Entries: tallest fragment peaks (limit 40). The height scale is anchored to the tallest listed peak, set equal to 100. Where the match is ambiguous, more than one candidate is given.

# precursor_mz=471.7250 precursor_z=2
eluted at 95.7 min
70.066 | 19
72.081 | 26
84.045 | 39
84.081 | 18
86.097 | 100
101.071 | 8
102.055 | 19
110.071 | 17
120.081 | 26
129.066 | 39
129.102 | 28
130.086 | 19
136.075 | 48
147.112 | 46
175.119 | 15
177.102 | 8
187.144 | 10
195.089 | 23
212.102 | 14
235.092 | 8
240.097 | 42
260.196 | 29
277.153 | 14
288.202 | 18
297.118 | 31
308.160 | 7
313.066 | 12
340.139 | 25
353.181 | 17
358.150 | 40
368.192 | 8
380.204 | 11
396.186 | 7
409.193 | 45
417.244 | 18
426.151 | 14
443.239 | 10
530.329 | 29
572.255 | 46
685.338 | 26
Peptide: EQLYC(+45.99)LK
Certainty: 98%
Modifications: methylthio (MMTS) blocking on C5; Chemical formula: C41H67N9O12S2; Intensity explained: 58%; Cleavages seen: 5 of 6; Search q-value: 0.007; From protein: C-4 methylsterol oxidase ERG25 (ERG25, P53045); Neutral mass: 941.435 Da; Residues whose order the peaks leave open: E1-Q2
Ions assigned: 147.112 = y1, 260.196 = y2, 409.193 = y3, 572.255 = y4, 685.338 = y5, 129.102 = y1-H2O, 130.086 = y1-NH3, 240.097 = b2-H2O, 353.181 = b3-H2O, 102.055 = a1, 277.153 = LY internal, 313.066 = YC(+45.99) internal, 426.151 = LYC(+45.99) internal, 84.045 = immonium E-H2O, 84.081 = immonium K-NH3, 86.097 = immonium L/I, 101.071 = immonium Q, 136.075 = immonium Y

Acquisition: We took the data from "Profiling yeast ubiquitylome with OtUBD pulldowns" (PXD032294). The sample was prepared from Saccharomyces cerevisiae. Recorded for this sample: material: whole cell lysate, affinity pulldown eluate; medium: YPD; time: mid-exponential phase. enzyme=trypsin. Spectra were acquired on Q Exactive.